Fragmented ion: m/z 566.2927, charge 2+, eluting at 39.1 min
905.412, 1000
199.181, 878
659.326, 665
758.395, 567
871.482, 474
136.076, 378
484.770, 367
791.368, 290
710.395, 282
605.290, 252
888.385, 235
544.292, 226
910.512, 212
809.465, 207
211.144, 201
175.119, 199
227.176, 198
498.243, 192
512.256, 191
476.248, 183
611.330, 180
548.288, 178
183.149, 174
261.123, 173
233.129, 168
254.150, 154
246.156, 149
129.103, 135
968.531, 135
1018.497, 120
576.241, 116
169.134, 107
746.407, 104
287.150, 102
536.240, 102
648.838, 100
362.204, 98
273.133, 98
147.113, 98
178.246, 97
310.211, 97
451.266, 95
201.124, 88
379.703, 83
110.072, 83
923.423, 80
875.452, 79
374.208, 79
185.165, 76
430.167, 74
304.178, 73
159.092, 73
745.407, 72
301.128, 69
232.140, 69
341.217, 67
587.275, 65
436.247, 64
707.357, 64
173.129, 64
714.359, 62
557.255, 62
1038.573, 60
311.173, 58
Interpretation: LINWENSQK (99%)
Chemical formula: C50H78N14O16
Calculated mass: 1130.5720 Da
Intensity explained: 32%
Bond coverage: 7 of 8
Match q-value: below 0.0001
Precursor neutral mass: 1130.571 Da
Assignments:
905.412 → y7
199.181 → a2
791.368 → y6
605.290 → y5
888.385 → y7-NH3
227.176 → b2
476.248 → y4
129.103 → y1-H2O
1018.497 → y8
362.204 → y3
147.113 → y1
159.092 → immonium W
341.217 → b3
587.275 → y5-H2O
Probable co-eluting peptide: ASLMGSNQTVVIHEGR (3+), giving y1 175.119, y2 232.140, y4 498.243, y5 611.330, y6 710.395, y7 809.465, y8 910.512, y9 1038.573

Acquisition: The sample is from Moorella thermoacetica ATCC 39073. The sample: strain: ATCC 39073. Protein digestion was performed with trypsin. Fragmentation: HCD; instrument: Orbitrap Fusion Lumos.